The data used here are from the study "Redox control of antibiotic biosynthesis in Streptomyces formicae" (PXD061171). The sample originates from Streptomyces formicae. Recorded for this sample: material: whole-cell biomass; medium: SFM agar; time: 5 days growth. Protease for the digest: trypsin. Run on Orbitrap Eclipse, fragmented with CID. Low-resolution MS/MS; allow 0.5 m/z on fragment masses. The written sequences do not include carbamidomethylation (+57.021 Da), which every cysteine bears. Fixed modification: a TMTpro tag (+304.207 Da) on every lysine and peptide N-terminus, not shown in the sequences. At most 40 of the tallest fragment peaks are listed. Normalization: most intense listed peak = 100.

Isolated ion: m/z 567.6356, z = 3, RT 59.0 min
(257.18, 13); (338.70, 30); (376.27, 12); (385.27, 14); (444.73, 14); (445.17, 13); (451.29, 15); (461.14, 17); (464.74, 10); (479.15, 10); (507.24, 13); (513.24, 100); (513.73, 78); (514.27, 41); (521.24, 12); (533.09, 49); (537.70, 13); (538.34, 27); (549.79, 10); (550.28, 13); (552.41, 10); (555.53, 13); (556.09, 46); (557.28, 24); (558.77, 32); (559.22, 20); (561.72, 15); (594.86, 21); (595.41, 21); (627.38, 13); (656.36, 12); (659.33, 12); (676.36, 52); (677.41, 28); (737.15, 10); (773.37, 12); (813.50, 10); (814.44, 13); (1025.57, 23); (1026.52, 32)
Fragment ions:
385.27  y3 +PLR
514.27  y4 +E
627.38  y5 +L
813.50  y7 +AD
464.74  y8++ +D
1025.57  y9 +P
513.73  y9++
376.27  b1 +A
257.18  b2++ +H
676.36  b3 +Y
338.70  b3++
773.37  b4 +P
444.73  b5++ +D
537.70  b7++ +AD
561.72  p-H2O+++
677.41  b3 M+1
Potential peptides: {"AHYPDADLEPLR": 0.99}
PTMs: only the fixed ones | Precursor mass error: -0.3 ppm | Intensity explained: 41% | Bond coverage: 8 of 11 | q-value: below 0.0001 | Protein match: Putative ppGpp synthetase/hydrolase (KY5_5921, A0A291QGU5) | Observed mass: 1699.885 Da | Order not fixed by the main ion series: A6-D7, P10-R12